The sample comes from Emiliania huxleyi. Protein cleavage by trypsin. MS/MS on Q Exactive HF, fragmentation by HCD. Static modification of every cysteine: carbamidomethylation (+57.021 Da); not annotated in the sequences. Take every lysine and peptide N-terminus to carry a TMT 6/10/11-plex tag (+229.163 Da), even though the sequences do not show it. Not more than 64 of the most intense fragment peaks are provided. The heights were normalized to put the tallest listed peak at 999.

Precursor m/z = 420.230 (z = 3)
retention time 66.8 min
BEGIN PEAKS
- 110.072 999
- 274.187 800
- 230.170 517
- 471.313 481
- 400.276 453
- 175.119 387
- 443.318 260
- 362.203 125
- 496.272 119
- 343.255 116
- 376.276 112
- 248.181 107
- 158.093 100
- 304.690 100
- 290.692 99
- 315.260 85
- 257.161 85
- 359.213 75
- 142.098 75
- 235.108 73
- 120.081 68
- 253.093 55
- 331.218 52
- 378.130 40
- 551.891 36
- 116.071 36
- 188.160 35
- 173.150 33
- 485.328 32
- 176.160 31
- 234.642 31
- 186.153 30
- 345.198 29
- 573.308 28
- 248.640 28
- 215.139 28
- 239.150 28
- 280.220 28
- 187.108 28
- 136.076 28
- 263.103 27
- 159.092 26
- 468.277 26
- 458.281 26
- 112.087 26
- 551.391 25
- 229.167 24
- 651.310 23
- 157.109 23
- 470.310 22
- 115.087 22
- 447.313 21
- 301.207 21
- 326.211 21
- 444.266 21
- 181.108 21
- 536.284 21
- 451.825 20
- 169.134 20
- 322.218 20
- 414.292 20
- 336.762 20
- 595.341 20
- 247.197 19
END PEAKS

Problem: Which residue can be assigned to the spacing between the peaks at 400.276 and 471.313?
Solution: It works out to 71.037, which fits alanine (A) (residue mass 71.037).

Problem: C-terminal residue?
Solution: Arginine (R)

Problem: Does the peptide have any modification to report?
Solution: No, there is none to report.

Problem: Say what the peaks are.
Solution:
- imm H, 110.072
- imm R-NH3, 112.087
- imm F, 120.081
- y1-H2O, 157.109
- y1-NH3, 158.093
- y1, 175.119
- tag ion, 230.170
- internal DF-CO, 235.108
- internal HD, 253.093
- y2-NH3, 257.161
- internal DF, 263.103
- y2, 274.187
- b4 2+, 304.690
- a1, 315.260
- b1, 343.255
- b5 2+, 362.203
- internal DFD, 378.130
- b2, 400.276
- a3, 443.318
- b3, 471.313
- y4, 536.284
- y5, 651.310

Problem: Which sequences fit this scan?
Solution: IGAHDFDVR
Est. probability: 99%

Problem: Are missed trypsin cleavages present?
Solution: None present.